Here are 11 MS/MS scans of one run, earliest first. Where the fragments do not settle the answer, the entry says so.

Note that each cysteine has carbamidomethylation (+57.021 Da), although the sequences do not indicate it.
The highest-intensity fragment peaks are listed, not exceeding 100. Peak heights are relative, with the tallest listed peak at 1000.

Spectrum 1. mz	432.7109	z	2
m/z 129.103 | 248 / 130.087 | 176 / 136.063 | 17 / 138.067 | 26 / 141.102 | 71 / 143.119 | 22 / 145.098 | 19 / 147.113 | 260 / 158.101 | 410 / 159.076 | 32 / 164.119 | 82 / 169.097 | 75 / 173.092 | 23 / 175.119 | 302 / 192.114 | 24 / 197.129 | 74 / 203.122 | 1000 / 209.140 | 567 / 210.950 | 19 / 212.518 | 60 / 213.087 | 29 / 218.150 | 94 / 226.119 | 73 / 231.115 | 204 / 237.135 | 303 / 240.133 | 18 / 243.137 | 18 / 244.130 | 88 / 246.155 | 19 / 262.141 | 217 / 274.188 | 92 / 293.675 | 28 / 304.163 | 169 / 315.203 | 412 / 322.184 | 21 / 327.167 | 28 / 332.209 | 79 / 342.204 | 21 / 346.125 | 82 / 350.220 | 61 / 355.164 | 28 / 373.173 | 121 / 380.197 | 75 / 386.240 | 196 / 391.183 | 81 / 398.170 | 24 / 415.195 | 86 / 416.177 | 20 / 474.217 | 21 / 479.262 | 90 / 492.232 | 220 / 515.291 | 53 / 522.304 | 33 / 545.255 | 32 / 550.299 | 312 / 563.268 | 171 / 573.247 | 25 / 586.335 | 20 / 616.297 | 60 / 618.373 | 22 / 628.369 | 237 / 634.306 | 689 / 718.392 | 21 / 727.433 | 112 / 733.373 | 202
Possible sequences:
  MVAATEDK: near certain
Peak identities: 129.103 = y1-H2O, 130.087 = y1-NH3, 145.098 = int AT-CO, 147.113 = y1, 173.092 = int AT, 203.122 = a2, 231.115 = b2, 244.130 = y2-H2O, 262.141 = y2, 346.125 = int TED, 373.173 = y3-H2O, 391.183 = y3, 474.217 = y4-H2O, 492.232 = y4, 545.255 = y5-H2O, 563.268 = y5, 616.297 = y6-H2O, 634.306 = y6, 733.373 = y7

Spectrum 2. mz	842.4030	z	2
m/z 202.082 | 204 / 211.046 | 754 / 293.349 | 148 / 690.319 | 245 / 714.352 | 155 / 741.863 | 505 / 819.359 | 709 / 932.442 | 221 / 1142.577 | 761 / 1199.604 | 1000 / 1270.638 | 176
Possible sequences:
  SNPDAGPLIEAGDNTGR: very likely
Peak identities: 202.082 = b2, 690.319 = y7, 741.863 = y15^2, 819.359 = y8, 932.442 = y9, 1142.577 = y11, 1199.604 = y12, 1270.638 = y13

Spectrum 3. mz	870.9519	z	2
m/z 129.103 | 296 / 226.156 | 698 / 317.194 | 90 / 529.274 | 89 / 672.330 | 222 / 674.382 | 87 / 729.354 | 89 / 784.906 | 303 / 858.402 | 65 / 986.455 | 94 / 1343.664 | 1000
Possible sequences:
  TAPKPFLQEAEPDAAR: very likely
Peak identities: 226.156 = int PK, 317.194 = y3, 529.274 = y5, 672.330 = y12^2, 729.354 = y7, 784.906 = y14^2, 858.402 = y8, 986.455 = y9, 1343.664 = y12

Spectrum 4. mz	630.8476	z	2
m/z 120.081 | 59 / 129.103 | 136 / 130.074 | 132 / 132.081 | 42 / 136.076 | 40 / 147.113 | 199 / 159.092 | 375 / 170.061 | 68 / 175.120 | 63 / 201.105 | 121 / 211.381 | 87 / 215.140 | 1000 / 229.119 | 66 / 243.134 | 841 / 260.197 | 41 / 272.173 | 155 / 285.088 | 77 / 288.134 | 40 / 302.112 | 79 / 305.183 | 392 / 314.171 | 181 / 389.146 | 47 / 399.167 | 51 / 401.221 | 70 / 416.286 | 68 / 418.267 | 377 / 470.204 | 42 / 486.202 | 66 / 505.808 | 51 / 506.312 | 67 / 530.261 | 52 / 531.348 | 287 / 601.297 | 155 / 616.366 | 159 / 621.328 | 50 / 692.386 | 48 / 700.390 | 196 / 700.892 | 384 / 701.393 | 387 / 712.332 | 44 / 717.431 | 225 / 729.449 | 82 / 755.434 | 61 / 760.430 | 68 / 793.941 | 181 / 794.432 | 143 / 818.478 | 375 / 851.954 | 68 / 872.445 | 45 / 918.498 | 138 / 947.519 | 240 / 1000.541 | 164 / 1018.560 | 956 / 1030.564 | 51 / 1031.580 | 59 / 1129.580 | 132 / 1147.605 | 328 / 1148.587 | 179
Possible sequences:
  IEAETWLIGTK: near certain
Peak identities: 129.103 = y1-H2O, 147.113 = y1, 159.092 = Imm-W, 215.140 = a2, 243.134 = b2, 288.134 = int TW, 305.183 = y3, 314.171 = b3, 401.221 = int TWL, 418.267 = y4, 530.261 = int ETWL, 531.348 = y5, 712.332 = b6-H2O, 717.431 = y6, 818.478 = y7, 947.519 = y8, 1000.541 = y9-H2O, 1018.560 = y9, 1147.605 = y10

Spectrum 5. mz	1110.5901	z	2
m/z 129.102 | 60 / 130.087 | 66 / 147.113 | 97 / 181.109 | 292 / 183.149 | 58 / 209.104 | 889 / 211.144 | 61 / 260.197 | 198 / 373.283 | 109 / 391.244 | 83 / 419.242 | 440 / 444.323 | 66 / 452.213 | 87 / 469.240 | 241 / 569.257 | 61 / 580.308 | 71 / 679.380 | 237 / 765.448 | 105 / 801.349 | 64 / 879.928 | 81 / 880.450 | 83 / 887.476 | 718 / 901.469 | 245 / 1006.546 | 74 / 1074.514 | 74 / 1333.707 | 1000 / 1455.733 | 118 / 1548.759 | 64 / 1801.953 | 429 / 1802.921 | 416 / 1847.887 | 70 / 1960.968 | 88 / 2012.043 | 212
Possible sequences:
  HAPLPASNVPQVEDYSAALLK: very likely
Peak identities: 129.102 = y1-H2O, 130.087 = y1-NH3, 147.113 = y1, 181.109 = a2, 183.149 = int PL-CO, 209.104 = b2, 211.144 = int PL, 260.197 = y2, 373.283 = y3, 391.244 = a4, 419.242 = b4, 444.323 = y4, 469.240 = int PASNV, 569.257 = int PQVED, 580.308 = int PLPASN, 765.448 = y7, 879.928 = b17-H2O^2, 887.476 = b9, 901.469 = y17^2, 1006.546 = y19^2, 1333.707 = y12, 1455.733 = b14, 1801.953 = y17, 1847.887 = b18, 1960.968 = b19, 2012.043 = y19

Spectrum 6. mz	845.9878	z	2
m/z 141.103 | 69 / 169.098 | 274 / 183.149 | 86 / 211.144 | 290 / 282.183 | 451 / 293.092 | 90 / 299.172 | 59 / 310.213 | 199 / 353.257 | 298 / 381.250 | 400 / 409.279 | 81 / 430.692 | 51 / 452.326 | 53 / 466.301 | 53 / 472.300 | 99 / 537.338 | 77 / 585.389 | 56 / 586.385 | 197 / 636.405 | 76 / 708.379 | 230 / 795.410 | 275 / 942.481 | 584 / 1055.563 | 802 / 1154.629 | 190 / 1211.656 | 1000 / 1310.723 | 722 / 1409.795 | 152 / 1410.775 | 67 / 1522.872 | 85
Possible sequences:
  APLVVGVIFSPVAHER: near certain
Peak identities: 141.103 = a2, 169.098 = b2, 183.149 = int PL-CO, 211.144 = int PL, 282.183 = b3, 310.213 = int PLV, 353.257 = a4, 381.250 = b4, 409.279 = int PLVV, 466.301 = int PLVVG, 537.338 = b6, 636.405 = b7, 708.379 = y6, 795.410 = y7, 942.481 = y8, 1055.563 = y9, 1154.629 = y10, 1211.656 = y11, 1310.723 = y12, 1409.795 = y13, 1522.872 = y14

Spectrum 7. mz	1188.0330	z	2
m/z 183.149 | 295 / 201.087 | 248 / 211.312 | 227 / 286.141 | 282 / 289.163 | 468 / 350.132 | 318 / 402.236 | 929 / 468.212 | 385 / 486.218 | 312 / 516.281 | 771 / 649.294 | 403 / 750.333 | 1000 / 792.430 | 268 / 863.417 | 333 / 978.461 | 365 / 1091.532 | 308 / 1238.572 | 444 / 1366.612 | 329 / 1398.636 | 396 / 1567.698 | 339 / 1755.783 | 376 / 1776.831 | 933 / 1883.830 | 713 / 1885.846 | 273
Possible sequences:
  AYDAAGADELCFLDITASSDNR: very likely
Peak identities: 289.163 = y2, 350.132 = b3, 649.294 = y6, 750.333 = y7, 863.417 = y8, 978.461 = y9, 1091.532 = y10, 1398.636 = y12, 1755.783 = y15, 1883.830 = y17
Further peaks fit a co-eluting peptide: EALGDLPIAENCNWYINPTGK, 2+, precursor 1188.07. Ions: 201.087 = b2, 402.236 = y4, 486.218 = b5, 1366.612 = y11, 1776.831 = y15

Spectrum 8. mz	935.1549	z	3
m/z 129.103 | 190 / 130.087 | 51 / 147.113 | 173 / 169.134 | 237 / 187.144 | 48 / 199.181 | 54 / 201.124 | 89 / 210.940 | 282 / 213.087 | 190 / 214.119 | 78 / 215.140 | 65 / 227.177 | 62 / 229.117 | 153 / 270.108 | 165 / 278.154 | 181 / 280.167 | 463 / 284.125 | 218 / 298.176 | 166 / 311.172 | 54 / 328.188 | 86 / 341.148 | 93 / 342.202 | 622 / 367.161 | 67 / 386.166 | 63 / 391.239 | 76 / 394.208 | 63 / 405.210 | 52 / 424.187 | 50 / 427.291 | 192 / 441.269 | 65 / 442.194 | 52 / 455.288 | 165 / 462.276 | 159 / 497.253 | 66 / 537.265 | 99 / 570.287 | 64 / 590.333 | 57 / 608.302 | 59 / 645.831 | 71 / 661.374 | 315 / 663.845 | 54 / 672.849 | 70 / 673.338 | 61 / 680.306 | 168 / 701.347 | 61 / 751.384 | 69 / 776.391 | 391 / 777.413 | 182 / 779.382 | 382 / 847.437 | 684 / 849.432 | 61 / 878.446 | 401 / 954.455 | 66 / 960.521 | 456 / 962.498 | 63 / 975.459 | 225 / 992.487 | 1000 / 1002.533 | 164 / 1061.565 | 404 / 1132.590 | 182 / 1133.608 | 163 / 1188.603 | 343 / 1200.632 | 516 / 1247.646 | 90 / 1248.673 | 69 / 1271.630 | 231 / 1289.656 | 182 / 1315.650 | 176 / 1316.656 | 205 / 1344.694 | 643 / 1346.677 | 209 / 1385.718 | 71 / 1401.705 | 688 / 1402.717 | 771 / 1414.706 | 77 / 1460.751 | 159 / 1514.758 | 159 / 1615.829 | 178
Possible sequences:
  KFESGMVVNPVTIGPDATLADAQALMK: near certain
Peak identities: 129.103 = y1-H2O, 130.087 = y1-NH3, 147.113 = y1, 187.144 = int TI-CO, 201.124 = int VT, 213.087 = int PD, 214.119 = int VN, 215.140 = int TI, 270.108 = int GPD, 278.154 = y2, 280.167 = int PVT-H2O, 284.125 = int PDA, 298.176 = int PVT, 311.172 = int VNP, 341.148 = int GPDA, 386.166 = int ADAQ, 391.239 = y3, 405.210 = b3, 462.276 = y4, 590.333 = y5, 661.374 = y6, 663.845 = y13-H2O^2, 672.849 = y13^2, 680.306 = b6, 701.347 = y14^2, 751.384 = a7, 776.391 = y7, 779.382 = b7, 847.437 = y8, 849.432 = y17-NH3^2, 878.446 = b8, 960.521 = y9, 975.459 = b9-NH3, 992.487 = b9, 1061.565 = y10, 1132.590 = y11, 1188.603 = b11, 1247.646 = y12, 1271.630 = b12-H2O, 1289.656 = b12, 1344.694 = y13, 1385.718 = b13-NH3, 1401.705 = y14, 1402.717 = b13, 1615.829 = y16

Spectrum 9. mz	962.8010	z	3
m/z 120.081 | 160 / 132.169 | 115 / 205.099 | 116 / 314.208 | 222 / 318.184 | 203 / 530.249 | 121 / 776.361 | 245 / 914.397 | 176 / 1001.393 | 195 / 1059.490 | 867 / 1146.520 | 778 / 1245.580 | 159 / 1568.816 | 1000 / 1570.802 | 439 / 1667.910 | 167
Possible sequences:
  FGIADEDGNYHVPLLVSPWSYSTYR: very likely
Peak identities: 120.081 = Imm-F, 205.099 = b2, 318.184 = b3, 530.249 = y8^2, 776.361 = y6, 1059.490 = y8, 1146.520 = y9, 1245.580 = y10, 1568.816 = y13, 1667.910 = y14

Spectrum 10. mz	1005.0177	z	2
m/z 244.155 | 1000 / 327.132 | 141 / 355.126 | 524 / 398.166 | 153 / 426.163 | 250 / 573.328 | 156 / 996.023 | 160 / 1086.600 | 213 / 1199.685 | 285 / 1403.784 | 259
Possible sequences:
  QDGAAYGFLADTLLTIDPK: toss-up
Peak identities: 355.126 = b4-NH3, 426.163 = b5-NH3, 573.328 = y5, 996.023 = precursor-H2O^2, 1086.600 = y10, 1199.685 = y11, 1403.784 = y13

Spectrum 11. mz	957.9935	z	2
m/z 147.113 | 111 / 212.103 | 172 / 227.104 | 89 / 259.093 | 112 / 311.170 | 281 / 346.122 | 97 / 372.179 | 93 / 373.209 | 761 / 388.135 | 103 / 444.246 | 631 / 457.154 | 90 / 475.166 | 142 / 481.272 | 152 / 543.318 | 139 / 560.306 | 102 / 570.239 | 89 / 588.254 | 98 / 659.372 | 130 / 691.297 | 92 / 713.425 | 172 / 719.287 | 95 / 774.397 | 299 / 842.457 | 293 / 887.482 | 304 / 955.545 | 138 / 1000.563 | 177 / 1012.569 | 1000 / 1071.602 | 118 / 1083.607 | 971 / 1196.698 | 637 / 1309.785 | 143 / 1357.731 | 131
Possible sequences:
  MSEEELLAGIEGLVAPEK: near certain
Peak identities: 147.113 = y1, 227.104 = int PE, 259.093 = int EE, 346.122 = int SEE, 372.179 = int EEL, 373.209 = y3, 388.135 = int EEE, 444.246 = y4, 475.166 = int SEEE, 543.318 = y5, 691.297 = a6, 713.425 = y7, 719.287 = b6, 842.457 = y8, 955.545 = y9, 1012.569 = y10, 1083.607 = y11, 1196.698 = y12, 1309.785 = y13
Further peaks fit a co-eluting peptide: AYPNVAVLAGNVATTAGTQALIDVGADAVK, 3+, precursor 957.52. Ions: 560.306 = y6, 659.372 = y7, 774.397 = y8, 887.482 = y9, 1000.563 = y10, 1071.602 = y11, 1357.731 = y14

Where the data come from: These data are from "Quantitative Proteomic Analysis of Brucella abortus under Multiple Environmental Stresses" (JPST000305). The sample material stems from Brucella abortus. Sample details: strain: 104-M; material: cells. Enzymatic digestion was performed using trypsin. Acquisition instrument: Q Exactive.